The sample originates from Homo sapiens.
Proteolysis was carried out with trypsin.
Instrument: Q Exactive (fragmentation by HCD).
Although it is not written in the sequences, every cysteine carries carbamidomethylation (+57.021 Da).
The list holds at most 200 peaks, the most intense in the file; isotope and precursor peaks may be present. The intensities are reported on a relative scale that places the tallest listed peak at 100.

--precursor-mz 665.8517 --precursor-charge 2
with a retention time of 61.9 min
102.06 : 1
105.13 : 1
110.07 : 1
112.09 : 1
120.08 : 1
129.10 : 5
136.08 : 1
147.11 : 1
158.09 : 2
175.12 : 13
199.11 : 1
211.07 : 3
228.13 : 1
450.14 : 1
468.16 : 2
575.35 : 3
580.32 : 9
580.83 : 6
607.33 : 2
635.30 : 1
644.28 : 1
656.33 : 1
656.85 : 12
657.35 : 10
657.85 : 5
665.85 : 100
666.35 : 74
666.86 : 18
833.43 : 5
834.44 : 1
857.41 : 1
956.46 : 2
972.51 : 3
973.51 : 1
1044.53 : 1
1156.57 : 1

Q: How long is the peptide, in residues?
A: Peptide length = 11 residues.

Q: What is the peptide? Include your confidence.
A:
1) (+42.01)-EGIREETVSLR (probable)

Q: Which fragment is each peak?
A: [(102.06, "immonium E"), (112.09, "immonium R-NH3"), (158.09, "y1-NH3"), (175.12, "y1"), (211.07, "b2-H2O"), (575.35, "y5"), (580.32, "y10(2+)"), (580.83, "y10(2+) M+1"), (656.85, "precursor-H2O(2+)"), (657.35, "precursor-H2O(2+) M+1"), (657.85, "precursor-H2O(2+) M+2"), (665.85, "precursor(2+)"), (666.35, "precursor(2+) M+1"), (666.86, "precursor(2+) M+2"), (833.43, "y7"), (834.44, "y7 M+1"), (857.41, "b7"), (956.46, "b8"), (972.51, "y8-NH3"), (973.51, "y8-NH3 M+1"), (1156.57, "b10")]

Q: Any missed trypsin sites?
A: Missed after R4; count 1.

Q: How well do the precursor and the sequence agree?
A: Error 0.0 ppm vs. calculated m/z 665.8517.

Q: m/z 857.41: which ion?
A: At m/z 857.41: b7, corresponding to the first 7 residues (EGIREET), charge 1+.

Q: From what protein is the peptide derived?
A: Proteasome subunit beta type-1 (PSMB1, P20618), residues 229 to 239.